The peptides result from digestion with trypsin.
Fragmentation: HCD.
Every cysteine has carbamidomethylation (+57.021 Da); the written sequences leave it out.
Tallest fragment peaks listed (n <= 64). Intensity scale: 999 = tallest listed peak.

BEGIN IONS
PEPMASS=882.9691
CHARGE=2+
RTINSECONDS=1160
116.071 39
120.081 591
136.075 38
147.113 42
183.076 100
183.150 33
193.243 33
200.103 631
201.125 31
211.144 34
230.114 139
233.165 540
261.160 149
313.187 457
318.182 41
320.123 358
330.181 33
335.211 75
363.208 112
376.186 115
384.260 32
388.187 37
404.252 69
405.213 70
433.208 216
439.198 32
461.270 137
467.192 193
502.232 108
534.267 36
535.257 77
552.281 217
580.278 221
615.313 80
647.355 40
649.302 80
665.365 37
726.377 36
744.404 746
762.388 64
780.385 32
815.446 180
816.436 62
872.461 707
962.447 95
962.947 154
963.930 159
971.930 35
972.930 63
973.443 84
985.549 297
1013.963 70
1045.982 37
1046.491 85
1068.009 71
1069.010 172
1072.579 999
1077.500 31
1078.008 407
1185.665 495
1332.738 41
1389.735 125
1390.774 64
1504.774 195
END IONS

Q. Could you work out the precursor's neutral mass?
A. By the relation M = (m/z − 1.00728) × 2, M is 1763.924 Da.

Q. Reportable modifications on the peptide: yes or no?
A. No modifications to list.

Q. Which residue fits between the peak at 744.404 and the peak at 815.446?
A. The peaks are 71.042 apart, matching alanine (A) with residue mass 71.037.

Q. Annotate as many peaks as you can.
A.
147.113	y1
404.252	y4
461.270	y5
647.355	y6
744.404	y7
815.446	y8
872.461	y9
985.549	y10
1072.579	y11
1185.665	y12
1332.738	y13
1389.735	y14
1504.774	y15
261.160	b2
376.186	b3
433.208	b4
580.278	b5
780.385	b7
762.388	b7-18
233.165	a2
405.213	a4
552.281	a5
201.125	IS internal
318.182	GFI internal
320.123	DGF internal
120.081	imm F

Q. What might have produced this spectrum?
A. FIDGFISLGAPWGGSIK (very strong)